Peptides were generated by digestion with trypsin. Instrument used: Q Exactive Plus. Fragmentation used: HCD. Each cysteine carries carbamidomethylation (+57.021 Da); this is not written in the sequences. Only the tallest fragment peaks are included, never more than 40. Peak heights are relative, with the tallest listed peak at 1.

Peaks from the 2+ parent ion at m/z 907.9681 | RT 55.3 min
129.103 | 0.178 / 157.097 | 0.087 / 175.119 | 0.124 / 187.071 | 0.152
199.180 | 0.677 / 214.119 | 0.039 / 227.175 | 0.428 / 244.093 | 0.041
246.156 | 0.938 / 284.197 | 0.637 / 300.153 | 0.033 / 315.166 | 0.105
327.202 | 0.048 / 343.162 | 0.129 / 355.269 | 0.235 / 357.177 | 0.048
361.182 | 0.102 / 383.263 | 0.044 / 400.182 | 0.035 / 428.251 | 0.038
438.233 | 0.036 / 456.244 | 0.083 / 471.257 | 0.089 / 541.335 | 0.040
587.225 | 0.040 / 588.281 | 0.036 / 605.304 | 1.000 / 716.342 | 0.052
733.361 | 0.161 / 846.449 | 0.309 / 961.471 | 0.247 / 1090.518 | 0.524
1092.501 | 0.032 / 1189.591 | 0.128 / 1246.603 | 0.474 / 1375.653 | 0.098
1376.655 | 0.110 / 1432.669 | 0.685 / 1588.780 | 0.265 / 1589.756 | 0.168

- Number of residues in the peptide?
  A total of 17 residues.

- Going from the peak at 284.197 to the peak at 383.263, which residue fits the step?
  That is a gap of 99.066, so it matches valine (V) (residue mass 99.068).

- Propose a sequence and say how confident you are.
  - LIGVGEGVEDLQPFDAR	99%

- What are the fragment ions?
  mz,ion
129.103,int. GV-CO
157.097,int. GV
175.119,y1
187.071,int. GE
199.180,a2
214.119,int. GVG
227.175,b2
244.093,int. GEG
246.156,y2
284.197,b3
327.202,int. IGVG
343.162,int. GVGE
355.269,a4
357.177,int. DLQ
361.182,y3
383.263,b4
588.281,y5-NH3
605.304,y5
716.342,y6-NH3
733.361,y6
846.449,y7
961.471,y8
1090.518,y9
1189.591,y10
1246.603,y11
1375.653,y12
1376.655,y12 isotope
1432.669,y13
1588.780,y15

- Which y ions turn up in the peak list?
  y1, y2, y3, y5, y6, y7, y8, y9, y10, y11, y12, y13 and y15.